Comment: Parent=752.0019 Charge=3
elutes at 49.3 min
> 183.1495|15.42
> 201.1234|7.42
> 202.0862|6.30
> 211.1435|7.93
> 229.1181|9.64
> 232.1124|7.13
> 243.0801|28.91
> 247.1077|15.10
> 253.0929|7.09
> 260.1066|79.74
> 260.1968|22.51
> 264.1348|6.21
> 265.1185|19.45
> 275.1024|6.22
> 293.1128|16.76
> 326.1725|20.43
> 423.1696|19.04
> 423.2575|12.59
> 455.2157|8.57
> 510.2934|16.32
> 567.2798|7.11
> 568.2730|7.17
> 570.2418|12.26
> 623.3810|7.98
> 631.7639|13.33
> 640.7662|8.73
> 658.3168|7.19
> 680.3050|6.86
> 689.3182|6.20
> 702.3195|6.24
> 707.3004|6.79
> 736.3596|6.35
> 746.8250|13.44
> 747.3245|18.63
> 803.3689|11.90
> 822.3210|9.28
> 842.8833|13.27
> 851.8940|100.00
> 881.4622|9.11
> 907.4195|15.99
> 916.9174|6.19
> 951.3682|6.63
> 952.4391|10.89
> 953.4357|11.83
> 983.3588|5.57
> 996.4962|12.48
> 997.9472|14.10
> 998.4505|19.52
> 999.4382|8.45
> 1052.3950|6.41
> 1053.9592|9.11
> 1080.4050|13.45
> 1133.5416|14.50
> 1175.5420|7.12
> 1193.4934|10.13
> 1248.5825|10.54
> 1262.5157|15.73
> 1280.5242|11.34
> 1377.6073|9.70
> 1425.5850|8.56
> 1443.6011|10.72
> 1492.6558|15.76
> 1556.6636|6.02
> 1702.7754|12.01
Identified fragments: 183.1495 = internal PL-CO; 201.1234 = internal LS; 211.1435 = internal PL; 229.1181 = internal LD; 232.1124 = a2; 243.0801 = b2-NH3; 253.0929 = internal DH; 260.1066 = b2; 260.1968 = y2; 265.1185 = internal YE-CO; 275.1024 = internal YE-H2O; 293.1128 = internal YE; 326.1725 = internal PLD; 423.1696 = b3; 423.2575 = y3; 455.2157 = internal EPLD; 510.2934 = y4; 567.2798 = y9²⁺; 570.2418 = internal PLDED; 623.3810 = y5; 680.3050 = y11-H2O²⁺; 689.3182 = y11²⁺; 707.3004 = internal PLDEDH; 746.8250 = y12²⁺; 747.3245 = y12²⁺+i; 803.3689 = y13²⁺; 842.8833 = y14-H2O²⁺; 851.8940 = y14²⁺; 881.4622 = y7; 907.4195 = y15-H2O²⁺; 996.4962 = y8; 997.9472 = y16²⁺; 998.4505 = y16²⁺+i; 1133.5416 = y9; 1248.5825 = y10; 1377.6073 = y11; 1492.6558 = y12; 1702.7754 = y14
Suggested sequence: MQYEPLDEDHDEELSYIK
Estimated probability: 99%
Theoretical neutral mass: 2252.9783 Da
Precursor error: +2.4 ppm
Cleavages seen: 14 of 17
Precursor neutral mass: 2252.984 Da
Order taken from the database: M1-Q2, I17-K18

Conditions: Cleaved with trypsin. Ion dissociation was performed by HCD.